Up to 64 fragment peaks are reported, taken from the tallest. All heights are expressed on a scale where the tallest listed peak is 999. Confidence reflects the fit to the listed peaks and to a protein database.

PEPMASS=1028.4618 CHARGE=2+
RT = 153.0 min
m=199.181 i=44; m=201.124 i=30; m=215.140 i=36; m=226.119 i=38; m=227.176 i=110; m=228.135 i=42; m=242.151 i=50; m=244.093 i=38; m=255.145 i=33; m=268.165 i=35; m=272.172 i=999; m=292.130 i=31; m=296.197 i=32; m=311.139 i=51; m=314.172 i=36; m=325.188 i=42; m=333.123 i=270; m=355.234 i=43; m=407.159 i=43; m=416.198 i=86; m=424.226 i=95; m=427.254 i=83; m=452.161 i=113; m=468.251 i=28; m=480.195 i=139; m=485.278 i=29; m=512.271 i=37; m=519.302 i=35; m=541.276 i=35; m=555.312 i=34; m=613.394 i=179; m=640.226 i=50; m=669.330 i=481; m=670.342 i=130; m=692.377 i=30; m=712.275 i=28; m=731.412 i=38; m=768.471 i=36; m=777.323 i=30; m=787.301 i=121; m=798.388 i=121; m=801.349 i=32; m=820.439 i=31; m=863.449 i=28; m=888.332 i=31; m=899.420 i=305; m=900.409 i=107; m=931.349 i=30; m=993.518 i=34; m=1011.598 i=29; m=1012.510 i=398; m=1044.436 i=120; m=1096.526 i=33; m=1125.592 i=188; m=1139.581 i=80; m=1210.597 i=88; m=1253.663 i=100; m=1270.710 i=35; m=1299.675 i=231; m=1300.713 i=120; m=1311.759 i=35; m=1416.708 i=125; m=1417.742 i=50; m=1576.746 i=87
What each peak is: 272.172 y2 | 669.330 y6 | 798.388 y7 | 899.420 y8 | 1012.510 y9 | 1125.592 y10 | 1253.663 y11 | 1416.708 y12 | 1576.746 y13 | 333.123 b3 | 480.195 b4 | 640.226 b5 | 931.349 b7 | 1044.436 b8 | 255.145 y2-NH3 | 199.181 int(IL-CO) | 215.140 int(LT) | 227.176 int(IL) | 242.151 int(QI) | 292.130 int(YQ) | 355.234 int(QIL) | 452.161 int(C[+57.0215]YQ)
Peptide: [+43.0058]-TMGFC[+57.0215]YQILTEPNADPR
Confidence in the match: very strong
PTMs: carbamylation on the N-terminus and carbamidomethylation on C5
Molecular formula: C88H134N24O29S2
Monoisotopic mass: 2054.9190 Da
Precursor mass error: -4.8 ppm
Explained intensity: 62%
Protein: Importin-7 (IPO7, O95373)
Residues: 411-427
Neutral mass: 2054.909 Da
Residues the ladder does not order: T1-G3, P12-D15, P16-R17

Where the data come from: Material from Homo sapiens was analysed. Conditions of this sample: run type: fraction series; material: cell lysate tryptic digest; method: 2D SCX-RP UHPLC-MS/MS, long gradients; fraction: SCX flow-through. Protein digestion was performed with trypsin. The fragmentation method was HCD.